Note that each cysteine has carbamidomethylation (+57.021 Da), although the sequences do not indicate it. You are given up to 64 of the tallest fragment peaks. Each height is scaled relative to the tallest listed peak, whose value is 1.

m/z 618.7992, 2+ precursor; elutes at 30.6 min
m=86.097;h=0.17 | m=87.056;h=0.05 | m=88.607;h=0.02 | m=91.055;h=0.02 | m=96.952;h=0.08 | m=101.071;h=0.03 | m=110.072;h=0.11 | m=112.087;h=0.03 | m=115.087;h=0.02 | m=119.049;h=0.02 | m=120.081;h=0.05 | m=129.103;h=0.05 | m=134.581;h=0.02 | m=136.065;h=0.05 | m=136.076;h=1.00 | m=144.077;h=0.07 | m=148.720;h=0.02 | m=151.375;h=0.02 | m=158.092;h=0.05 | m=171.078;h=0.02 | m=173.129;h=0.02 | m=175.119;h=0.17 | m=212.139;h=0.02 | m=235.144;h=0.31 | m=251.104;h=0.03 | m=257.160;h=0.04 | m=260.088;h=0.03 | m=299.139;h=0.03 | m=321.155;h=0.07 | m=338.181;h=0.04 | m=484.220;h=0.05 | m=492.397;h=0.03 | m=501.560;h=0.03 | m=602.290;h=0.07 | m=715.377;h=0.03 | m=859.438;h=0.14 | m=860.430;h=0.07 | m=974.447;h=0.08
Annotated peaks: y1 +R 175.12; y2 +Y 338.18; y4 +TY 602.29; y5 +L 715.38; y7 +GS 859.44; y8 +D 974.45; y1-NH3 158.09; y2-NH3 321.16; y3-NH3 484.22; a2 235.14; int(DGS) 260.09; imm(L/I) 86.10; imm(R-NH3) 112.09; imm(Y) 136.08
Matches:
  VYDGSLTYYR (0.99)
Formula: C57H81N13O18; Bonds covered: 6 of 9; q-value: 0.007

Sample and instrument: Cleaved with trypsin. Peptides were fragmented with HCD.